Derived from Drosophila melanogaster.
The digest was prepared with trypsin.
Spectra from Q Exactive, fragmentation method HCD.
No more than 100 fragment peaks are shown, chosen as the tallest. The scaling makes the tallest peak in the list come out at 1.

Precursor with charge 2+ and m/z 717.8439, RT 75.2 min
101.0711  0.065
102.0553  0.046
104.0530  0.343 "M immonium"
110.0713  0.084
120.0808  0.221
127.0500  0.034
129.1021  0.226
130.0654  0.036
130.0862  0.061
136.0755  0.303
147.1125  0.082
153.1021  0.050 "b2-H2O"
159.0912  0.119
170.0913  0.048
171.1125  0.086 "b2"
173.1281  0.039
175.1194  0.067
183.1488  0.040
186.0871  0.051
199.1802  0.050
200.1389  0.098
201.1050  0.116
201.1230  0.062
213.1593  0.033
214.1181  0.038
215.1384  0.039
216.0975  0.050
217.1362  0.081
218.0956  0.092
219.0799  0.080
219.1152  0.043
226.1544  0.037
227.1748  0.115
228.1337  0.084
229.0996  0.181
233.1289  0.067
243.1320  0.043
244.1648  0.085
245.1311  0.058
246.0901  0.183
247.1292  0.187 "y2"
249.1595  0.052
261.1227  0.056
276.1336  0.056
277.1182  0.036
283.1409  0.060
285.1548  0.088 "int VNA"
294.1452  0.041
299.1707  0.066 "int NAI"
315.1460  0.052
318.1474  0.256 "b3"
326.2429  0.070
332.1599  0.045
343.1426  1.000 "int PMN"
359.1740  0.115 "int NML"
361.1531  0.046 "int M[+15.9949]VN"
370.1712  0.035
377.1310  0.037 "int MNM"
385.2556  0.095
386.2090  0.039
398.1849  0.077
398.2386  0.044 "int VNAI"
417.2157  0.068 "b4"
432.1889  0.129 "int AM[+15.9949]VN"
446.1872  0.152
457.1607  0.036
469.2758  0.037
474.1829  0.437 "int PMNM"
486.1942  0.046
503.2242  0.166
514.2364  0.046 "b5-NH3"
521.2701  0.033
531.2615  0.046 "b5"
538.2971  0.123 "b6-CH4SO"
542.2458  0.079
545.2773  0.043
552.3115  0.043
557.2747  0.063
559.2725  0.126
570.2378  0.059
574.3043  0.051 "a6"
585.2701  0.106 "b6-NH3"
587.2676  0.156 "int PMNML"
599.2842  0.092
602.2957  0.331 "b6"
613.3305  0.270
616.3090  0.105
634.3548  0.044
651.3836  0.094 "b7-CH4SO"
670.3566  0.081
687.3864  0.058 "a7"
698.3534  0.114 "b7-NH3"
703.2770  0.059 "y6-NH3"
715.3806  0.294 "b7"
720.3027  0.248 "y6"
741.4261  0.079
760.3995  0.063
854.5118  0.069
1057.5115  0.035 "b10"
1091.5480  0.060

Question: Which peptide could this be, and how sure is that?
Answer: VAM[+15.9949]VNAIPMNMLD
Estimated confidence: 0.99
Runners-up: none found

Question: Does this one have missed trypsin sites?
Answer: None present.

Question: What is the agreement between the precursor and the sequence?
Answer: Calculated m/z: 717.8431; error: +1.1 ppm.

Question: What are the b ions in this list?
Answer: b2, b3, b4, b5, b6, b7 and b10.